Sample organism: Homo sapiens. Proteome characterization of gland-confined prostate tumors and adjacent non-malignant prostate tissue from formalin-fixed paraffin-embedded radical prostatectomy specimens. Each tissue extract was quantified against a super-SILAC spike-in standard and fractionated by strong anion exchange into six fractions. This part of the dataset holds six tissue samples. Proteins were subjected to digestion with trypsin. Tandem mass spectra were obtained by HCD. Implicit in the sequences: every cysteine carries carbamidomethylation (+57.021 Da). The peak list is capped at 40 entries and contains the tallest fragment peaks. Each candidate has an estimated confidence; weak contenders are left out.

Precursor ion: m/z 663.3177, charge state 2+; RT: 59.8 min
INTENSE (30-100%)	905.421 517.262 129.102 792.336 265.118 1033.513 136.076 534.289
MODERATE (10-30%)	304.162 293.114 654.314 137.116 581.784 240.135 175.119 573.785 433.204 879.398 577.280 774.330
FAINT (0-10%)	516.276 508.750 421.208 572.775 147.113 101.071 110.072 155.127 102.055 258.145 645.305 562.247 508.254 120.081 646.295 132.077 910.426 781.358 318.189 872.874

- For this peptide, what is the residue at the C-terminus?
  Arginine, symbol R.

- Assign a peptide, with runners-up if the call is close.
  YEKLETEEER - 99%

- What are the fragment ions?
  175.119 [y1] | 304.162 [y2] | 433.204 [y3] | 562.247 [y4] | 792.336 [y6] | 905.421 [y7] | 1033.513 [y8] | 517.262 [y8 2+] | 581.784 [y9 2+] | 293.114 [b2] | 421.208 [b3] | 534.289 [b4] | 774.330 [y6-H2O] | 508.254 [y8-H2O 2+] | 508.750 [y8-NH3 2+] | 572.775 [y9-H2O 2+] | 516.276 [b4-H2O] | 265.118 [a2] | 654.314 [precursor-H2O 2+] | 240.135 [internal-EK-H2O] | 258.145 [internal-EK] | 102.055 [imm(E)] | 136.076 [imm(Y)]

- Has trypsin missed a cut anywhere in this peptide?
  Yes, 1: after K3.

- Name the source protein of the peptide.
  Beta-adrenergic receptor kinase 1 (GRK2, P25098), residues 92 to 101.

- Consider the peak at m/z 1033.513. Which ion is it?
  Ion y8 is the peak at m/z 1033.513: the last 8 residues (KLETEEER), charge 1+.

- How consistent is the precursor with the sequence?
  The deviation from the calculated m/z of 663.3146 is +4.7 ppm.